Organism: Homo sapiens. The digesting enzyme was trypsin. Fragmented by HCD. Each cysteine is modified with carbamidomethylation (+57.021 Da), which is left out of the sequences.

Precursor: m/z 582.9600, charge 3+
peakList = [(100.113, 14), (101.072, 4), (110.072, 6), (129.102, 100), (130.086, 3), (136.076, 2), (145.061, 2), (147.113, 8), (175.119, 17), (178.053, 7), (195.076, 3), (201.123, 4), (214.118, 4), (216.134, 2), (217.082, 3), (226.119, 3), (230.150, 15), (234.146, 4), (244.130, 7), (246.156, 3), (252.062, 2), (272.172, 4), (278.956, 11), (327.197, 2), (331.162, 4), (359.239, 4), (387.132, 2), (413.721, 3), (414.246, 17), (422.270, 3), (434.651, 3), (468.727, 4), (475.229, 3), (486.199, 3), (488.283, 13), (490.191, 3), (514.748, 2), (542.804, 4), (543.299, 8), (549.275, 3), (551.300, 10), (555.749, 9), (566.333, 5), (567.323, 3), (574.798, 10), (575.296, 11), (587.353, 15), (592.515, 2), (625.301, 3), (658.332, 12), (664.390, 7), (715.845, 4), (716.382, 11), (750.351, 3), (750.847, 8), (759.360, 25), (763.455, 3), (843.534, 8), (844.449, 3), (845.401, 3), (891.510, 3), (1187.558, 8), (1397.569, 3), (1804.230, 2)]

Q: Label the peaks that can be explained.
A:
m/z 101.072: Q immonium
m/z 175.119: y1
m/z 230.150: b2
m/z 246.156: y2
m/z 331.162: internal KSN[Deamidated]
m/z 359.239: y3
m/z 413.721: y7-H2O(2+)
m/z 488.283: y4
m/z 549.275: y15(3+)
m/z 587.353: y5
m/z 658.332: y12(2+)
m/z 715.845: y13(2+)
m/z 750.351: y14-H2O(2+)
m/z 750.847: y14-NH3(2+)
m/z 759.360: y14(2+)
m/z 844.449: y7
m/z 1187.558: y11

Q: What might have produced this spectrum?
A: TKSN[Deamidated]KDGGNQEVEIAR
Confidence in the match: secure, 99%